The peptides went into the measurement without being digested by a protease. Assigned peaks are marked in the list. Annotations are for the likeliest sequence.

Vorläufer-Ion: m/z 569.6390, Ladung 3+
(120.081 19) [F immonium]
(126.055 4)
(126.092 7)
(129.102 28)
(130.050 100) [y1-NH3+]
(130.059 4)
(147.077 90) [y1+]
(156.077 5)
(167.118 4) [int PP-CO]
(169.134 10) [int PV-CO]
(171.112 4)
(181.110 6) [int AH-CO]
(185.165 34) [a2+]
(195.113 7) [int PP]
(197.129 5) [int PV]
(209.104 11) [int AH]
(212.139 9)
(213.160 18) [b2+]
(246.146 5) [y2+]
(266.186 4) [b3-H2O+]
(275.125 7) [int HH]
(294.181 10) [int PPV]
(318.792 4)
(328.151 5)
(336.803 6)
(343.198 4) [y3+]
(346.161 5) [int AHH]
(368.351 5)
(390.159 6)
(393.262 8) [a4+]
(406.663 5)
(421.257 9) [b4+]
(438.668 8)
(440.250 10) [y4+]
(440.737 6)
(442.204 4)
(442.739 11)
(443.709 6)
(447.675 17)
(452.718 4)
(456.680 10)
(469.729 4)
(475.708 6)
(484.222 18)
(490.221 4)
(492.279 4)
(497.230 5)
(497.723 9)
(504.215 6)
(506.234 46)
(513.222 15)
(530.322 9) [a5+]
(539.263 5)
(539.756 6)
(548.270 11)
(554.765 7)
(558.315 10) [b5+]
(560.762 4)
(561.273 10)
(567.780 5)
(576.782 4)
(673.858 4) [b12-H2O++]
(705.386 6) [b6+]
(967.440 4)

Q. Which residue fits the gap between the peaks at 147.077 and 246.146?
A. Gap: 99.069 | Match: valine (V) | Residue mass: 99.068

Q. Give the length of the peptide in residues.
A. Residues: 15.

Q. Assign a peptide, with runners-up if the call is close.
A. VLAHHFGKEFTPPVQ
Assignment confidence: 99%

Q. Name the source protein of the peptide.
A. Hemoglobin subunit beta (HBB, P68871), residues 114 to 128.